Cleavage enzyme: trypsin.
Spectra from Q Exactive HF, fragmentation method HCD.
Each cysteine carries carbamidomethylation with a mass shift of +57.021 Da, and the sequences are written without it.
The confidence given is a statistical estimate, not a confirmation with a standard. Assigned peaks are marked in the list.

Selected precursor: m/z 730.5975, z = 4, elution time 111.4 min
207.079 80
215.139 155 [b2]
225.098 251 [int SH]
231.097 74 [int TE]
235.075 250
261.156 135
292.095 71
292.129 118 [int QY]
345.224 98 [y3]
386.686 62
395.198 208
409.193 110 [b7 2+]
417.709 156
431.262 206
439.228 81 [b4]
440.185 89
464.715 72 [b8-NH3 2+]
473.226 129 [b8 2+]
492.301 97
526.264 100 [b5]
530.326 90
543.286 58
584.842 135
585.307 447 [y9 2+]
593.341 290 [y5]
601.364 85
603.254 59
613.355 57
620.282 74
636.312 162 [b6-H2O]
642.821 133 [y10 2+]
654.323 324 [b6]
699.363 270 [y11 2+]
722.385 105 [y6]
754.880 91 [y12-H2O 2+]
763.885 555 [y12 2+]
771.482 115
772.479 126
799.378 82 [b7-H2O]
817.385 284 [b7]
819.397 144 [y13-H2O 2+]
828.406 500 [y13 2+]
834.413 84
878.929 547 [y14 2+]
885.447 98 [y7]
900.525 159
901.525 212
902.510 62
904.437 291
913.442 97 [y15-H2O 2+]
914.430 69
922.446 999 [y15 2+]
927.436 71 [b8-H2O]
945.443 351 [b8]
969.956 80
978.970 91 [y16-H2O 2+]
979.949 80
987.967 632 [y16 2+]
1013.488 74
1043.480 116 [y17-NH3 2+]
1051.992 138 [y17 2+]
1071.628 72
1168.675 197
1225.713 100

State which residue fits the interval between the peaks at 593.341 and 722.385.
That is a gap of 129.044, so it matches glutamate (E) (residue mass 129.043).

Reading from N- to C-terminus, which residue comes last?
R, that is, arginine.

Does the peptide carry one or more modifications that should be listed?
No modifications to list.

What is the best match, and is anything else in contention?
TISHSQYQMSTEEIDRQYETFGLR (0.99)

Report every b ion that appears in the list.
b2, b4, b5, b6, b7 and b8.

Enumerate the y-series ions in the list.
y3, y5, y6, y7, y9, y10, y11, y12, y13, y14, y15, y16 and y17.